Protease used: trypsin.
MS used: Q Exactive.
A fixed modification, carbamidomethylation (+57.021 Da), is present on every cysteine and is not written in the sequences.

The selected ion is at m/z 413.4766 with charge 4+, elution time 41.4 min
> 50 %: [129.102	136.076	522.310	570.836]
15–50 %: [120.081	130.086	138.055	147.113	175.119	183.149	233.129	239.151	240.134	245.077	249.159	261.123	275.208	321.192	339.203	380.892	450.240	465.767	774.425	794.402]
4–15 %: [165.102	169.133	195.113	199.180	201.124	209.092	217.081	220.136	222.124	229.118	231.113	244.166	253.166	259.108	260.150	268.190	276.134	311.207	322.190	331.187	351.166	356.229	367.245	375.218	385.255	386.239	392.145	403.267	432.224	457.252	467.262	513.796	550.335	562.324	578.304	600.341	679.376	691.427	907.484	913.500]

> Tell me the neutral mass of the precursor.
1649.877 Da, calculated as (m/z − 1.00728) × 4.

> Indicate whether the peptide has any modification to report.
Negative.

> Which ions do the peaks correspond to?
147.113  y(1)
275.208  y(2)
403.267  y(3)
550.335  y(4)
679.376  y(5)
794.402  y(6)
907.484  y(7)
356.229  b(3)
129.102  y(1)-H2O
130.086  y(1)-NH3
385.255  y(3)-H2O
386.239  y(3)-NH3
331.187  y(5)-H2O++
239.151  b(2)-H2O
240.134  b(2)-NH3
120.081  b(2)-H2O++
339.203  b(3)-NH3
467.262  b(4)-NH3
392.145  DEF internal
136.076  imm. Y

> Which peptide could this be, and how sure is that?
#1 QKVQPYLDEFQKK, 99%

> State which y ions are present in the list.
y1, y2, y3, y4, y5, y6 and y7.